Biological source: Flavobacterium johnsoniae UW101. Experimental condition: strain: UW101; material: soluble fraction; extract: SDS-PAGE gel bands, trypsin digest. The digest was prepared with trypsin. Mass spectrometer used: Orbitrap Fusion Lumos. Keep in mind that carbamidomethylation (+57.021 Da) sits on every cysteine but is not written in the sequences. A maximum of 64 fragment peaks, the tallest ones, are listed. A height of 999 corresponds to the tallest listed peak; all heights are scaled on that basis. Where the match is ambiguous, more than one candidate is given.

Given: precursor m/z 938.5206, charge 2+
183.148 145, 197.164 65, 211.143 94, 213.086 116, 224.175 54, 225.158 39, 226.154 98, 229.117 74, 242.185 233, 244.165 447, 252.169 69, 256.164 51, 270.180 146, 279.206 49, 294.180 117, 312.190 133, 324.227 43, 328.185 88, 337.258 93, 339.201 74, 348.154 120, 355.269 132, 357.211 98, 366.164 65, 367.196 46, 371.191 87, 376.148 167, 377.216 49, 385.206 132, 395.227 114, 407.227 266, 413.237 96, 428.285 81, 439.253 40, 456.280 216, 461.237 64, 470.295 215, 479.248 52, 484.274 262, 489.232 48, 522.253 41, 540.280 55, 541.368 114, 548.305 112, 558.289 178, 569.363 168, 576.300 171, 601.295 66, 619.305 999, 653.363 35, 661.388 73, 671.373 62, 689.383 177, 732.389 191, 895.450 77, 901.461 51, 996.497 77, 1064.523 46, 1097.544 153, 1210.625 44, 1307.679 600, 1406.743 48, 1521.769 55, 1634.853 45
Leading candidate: LKLDVPITTYLPDYPK (near certain)
Modifications: none; Monoisotopic mass: 1875.0394 Da; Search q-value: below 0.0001; Measured neutral mass: 1875.027 Da; Order taken from the database: L1-K2, P15-K16
Peak annotations:
- internal-PI-CO, 183.148
- internal-PI, 211.143
- internal-PD, 213.086
- b2-H2O, 224.175
- b2-NH3, 225.158
- y2-H2O, 226.154
- internal-LD, 229.117
- b2, 242.185
- y2, 244.165
- internal-PIT-H2O, 294.180
- internal-PIT, 312.190
- internal-LDV, 328.185
- b3-H2O, 337.258
- internal-TTY-H2O, 348.154
- b3, 355.269
- internal-KLD, 357.211
- internal-TTY, 366.164
- internal-PDY, 376.148
- y3, 407.227
- internal-PITT, 413.237
- internal-KLDV, 456.280
- b4, 470.295
- internal-ITTY, 479.248
- internal-YLPD, 489.232
- y4, 522.253
- a5, 541.368
- b5, 569.363
- internal-PITTY, 576.300
- y5-H2O, 601.295
- y5, 619.305
- internal-PITTYL, 689.383
- y6, 732.389
- y7, 895.450
- y8, 996.497
- y9, 1097.544
- y10, 1210.625
- y11, 1307.679
- y12, 1406.743
- y13, 1521.769
- y14, 1634.853